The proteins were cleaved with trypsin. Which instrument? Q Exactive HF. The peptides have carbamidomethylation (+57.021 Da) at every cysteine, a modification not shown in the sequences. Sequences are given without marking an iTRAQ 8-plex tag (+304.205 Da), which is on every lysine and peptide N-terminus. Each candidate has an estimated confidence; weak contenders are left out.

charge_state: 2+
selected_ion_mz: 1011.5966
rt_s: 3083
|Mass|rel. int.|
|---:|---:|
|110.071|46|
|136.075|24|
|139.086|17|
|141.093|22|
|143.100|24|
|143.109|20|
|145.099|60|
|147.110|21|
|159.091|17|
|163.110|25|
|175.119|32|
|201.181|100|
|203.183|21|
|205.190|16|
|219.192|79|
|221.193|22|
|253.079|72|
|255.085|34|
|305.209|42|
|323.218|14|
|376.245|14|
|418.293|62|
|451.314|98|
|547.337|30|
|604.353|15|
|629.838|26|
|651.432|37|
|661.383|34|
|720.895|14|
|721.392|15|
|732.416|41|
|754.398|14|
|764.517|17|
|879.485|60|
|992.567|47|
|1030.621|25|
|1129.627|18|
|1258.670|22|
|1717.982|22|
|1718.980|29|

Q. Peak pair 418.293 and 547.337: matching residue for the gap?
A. A difference of 129.044 is observed; it matches glutamate (E), residue mass 129.043.

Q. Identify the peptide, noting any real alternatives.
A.
1) LENAFIHEISIK, firm, 99%

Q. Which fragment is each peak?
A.
y1: 451.314
y3: 651.432
y4: 764.517
y6: 1030.621
b1: 418.293
b2: 547.337
b3: 661.383
b4: 732.416
b5: 879.485
b6: 992.567
b7: 1129.627
b8: 1258.670
b8 2+: 629.838
b10-H2O 2+: 720.895
Imm-H: 110.071
b10-H2O 2+ M+1: 721.392

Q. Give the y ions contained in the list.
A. y1, y3, y4 and y6.

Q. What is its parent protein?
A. Prophenoloxidase 2 (A5JSX2), residues 671 to 682 (not unique: other genes encoding it, 1).